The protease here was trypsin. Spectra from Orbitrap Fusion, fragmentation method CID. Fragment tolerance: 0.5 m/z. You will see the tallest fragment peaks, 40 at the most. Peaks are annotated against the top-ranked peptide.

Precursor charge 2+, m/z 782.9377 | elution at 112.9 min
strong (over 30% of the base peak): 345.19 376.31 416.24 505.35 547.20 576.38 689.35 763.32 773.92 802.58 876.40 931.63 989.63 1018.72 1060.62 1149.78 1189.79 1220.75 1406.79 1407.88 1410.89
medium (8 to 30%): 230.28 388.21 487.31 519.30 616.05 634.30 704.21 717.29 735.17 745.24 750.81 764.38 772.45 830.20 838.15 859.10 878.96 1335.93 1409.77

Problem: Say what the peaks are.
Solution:
345.19,b1
376.31,y1
388.21,a2
416.24,b2
487.31,y2-H2O
505.35,y2
519.30,a3
547.20,b3
576.38,y3
634.30,b4
689.35,y4
745.24,b5-H2O
763.32,b5
764.38,b5 13C
773.92,parent-H2O^2
802.58,y5
876.40,b6
931.63,y6
989.63,b7
1018.72,y7
1060.62,b8
1149.78,y8
1220.75,y9

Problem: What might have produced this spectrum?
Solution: [TMT6plex]-DAMSEILAEK[TMT6plex]
Conf.: almost certain, 99%

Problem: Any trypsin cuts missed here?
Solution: No missed sites.